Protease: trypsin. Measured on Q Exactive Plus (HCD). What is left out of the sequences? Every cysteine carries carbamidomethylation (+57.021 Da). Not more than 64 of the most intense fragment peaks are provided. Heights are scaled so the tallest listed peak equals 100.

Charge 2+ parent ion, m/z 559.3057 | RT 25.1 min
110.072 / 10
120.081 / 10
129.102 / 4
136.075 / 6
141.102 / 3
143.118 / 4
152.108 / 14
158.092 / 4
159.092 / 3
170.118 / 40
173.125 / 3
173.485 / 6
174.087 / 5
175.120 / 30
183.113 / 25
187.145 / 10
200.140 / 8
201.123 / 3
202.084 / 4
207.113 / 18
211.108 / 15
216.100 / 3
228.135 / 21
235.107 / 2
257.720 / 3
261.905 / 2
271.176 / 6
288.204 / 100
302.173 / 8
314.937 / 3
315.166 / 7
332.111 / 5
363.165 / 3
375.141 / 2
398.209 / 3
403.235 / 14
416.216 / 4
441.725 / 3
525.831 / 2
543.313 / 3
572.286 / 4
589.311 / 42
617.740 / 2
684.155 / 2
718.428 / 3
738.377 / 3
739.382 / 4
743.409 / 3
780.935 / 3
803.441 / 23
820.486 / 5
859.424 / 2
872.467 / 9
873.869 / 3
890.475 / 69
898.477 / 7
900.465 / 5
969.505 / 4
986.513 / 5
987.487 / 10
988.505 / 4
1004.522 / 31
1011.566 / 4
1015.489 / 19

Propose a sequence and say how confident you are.
LNSK[hydroxyisobutyryl]WDLR
Estimated confidence: 0.90

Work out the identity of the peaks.
y1 175.120, y2 288.204, y3 403.235, y4 589.311, y5 803.441, y6 890.475, y7 1004.522, b2 228.135, b3 315.166, y1-NH3 158.092, y2-NH3 271.176, y4-NH3 572.286, y6-H2O 872.467, y7-H2O 986.513, y7-NH3 987.487, b2-NH3 211.108, a2 200.140, internal-NS-CO 174.087, internal-NS 202.084, internal-SK[hydroxyisobutyryl] 302.173, internal-NSK[hydroxyisobutyryl] 416.216, W immonium 159.092

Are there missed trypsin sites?
No.

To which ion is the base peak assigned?
The peak at m/z 288.204 belongs to y2, i.e. the last 2 residues (LR), charge 1+.